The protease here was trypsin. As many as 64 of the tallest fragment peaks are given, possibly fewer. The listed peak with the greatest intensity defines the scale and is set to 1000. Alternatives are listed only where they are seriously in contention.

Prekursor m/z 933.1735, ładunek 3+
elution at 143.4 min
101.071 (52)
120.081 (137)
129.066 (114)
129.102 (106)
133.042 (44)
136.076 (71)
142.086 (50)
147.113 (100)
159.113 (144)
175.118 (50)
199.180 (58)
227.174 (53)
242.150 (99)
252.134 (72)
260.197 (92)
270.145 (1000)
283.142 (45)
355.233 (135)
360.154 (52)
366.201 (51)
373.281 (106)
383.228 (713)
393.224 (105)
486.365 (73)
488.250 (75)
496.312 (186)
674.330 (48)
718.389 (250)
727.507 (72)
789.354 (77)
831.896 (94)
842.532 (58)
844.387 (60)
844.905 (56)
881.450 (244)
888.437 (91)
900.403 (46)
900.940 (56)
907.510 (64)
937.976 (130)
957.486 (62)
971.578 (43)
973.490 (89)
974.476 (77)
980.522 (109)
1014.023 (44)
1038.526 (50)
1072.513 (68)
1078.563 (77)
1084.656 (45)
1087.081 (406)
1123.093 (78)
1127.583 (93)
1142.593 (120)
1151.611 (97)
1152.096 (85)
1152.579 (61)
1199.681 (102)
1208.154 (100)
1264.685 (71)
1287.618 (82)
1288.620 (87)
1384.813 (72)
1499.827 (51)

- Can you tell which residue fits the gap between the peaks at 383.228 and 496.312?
  A residue mass of 113.084, that of leucine or isoleucine (L/I), matches the observed gap of 113.084.

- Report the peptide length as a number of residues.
  Peptide length = 23 residues.

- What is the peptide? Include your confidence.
  [+27.9949]-LQLLEPFDKWDGKDLEDLQILIK
Conf.: 85%
Also possible: something else, probability 15%

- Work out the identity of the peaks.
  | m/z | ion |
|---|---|
| 101.071 | Q immonium |
| 120.081 | F immonium |
| 129.102 | y(1)-H2O |
| 142.086 | b(1) |
| 147.113 | y(1) |
| 199.180 | internal LL-CO |
| 227.174 | internal LL |
| 242.150 | a(2) |
| 252.134 | b(2)-H2O |
| 260.197 | y(2) |
| 270.145 | b(2) |
| 355.233 | a(3) |
| 360.154 | internal PFD |
| 366.201 | b(3)-NH3 |
| 373.281 | y(3) |
| 383.228 | b(3) |
| 486.365 | y(4) |
| 488.250 | internal PFDK |
| 496.312 | b(4) |
| 674.330 | internal PFDKW |
| 727.507 | y(6) |
| 789.354 | internal PFDKWD |
| 842.532 | y(7) |
| 907.510 | y(15)^2 |
| 971.578 | y(8) |
| 1078.563 | y(18)-NH3^2 |
| 1084.656 | y(9) |
| 1087.081 | y(18)^2 |
| 1142.593 | y(19)-H2O^2 |
| 1151.611 | y(19)^2 |
| 1199.681 | y(10) |
| 1208.154 | y(20)^2 |
| 1264.685 | y(21)^2 |
| 1384.813 | y(12) |
| 1499.827 | y(13) |

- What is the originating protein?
  Aconitate hydratase, mitochondrial (Aco2, Q99KI0), residues 565 to 587.

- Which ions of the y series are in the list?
  y1, y2, y3, y4, y6, y7, y8, y9, y10, y12, y13, y15, y18, y19, y20 and y21.

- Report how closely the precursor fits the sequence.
  The deviation from the calculated m/z of 933.1723 is +1.3 ppm.